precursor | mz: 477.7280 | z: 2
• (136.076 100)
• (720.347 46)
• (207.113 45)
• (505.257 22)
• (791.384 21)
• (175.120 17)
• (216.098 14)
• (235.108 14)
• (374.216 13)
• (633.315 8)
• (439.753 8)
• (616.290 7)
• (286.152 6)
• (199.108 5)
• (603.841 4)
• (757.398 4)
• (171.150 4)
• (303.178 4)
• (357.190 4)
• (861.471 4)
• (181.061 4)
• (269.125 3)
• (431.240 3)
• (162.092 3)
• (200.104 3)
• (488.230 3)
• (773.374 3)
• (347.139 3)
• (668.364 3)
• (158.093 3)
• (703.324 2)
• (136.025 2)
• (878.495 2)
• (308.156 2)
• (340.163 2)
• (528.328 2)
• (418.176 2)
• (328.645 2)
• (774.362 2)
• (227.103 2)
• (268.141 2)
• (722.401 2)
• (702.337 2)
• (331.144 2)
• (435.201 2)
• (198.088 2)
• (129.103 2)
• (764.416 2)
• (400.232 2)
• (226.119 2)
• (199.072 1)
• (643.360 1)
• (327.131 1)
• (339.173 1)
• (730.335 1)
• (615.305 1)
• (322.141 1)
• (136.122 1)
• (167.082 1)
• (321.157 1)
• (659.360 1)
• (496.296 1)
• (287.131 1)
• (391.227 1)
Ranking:
1) YASQMAQR, probability 99%
Bond coverage: 7 of 7
Protein: Insulin-like growth factor 2 mRNA-binding protein 1 (IGF2BP1, Q9NZI8)
Position in protein: 544-551
Precursor neutral mass: 953.441 Da
Cleavage: one end was not made by the enzyme
Order taken from the database: none
Peaks accounted for: y1 175.120, y2 303.178, y3 374.216, y4 505.257, y5 633.315, y6 720.347, y7 791.384, b2 235.108, b3 322.141, y1-NH3 158.093, y2-NH3 286.152, y3-NH3 357.190, y4-NH3 488.230, y5-NH3 616.290, y6-H2O 702.337, y6-NH3 703.324, y7-H2O 773.374, y7-NH3 774.362, a2 207.113, int. SQ-H2O 198.088, int. AQ 200.104, int. SQ 216.098, int. QMA 331.144, int. SQM 347.139, int. ASQM 418.176, immonium Y 136.076

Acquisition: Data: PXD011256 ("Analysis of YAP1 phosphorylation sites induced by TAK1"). Sample origin: Homo sapiens. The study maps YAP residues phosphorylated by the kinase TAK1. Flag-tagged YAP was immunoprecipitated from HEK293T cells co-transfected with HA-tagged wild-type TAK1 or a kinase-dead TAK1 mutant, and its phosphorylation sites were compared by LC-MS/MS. Recorded for this sample: strain: HEK293T; material: cells; genotype: Flag-YAP with HA-TAK1 overexpression; extract: anti-Flag immunoprecipitate (YAP). Proteolysis was carried out with trypsin. Tandem mass spectra were obtained on LTQ Orbitrap Elite by means of HCD fragmentation.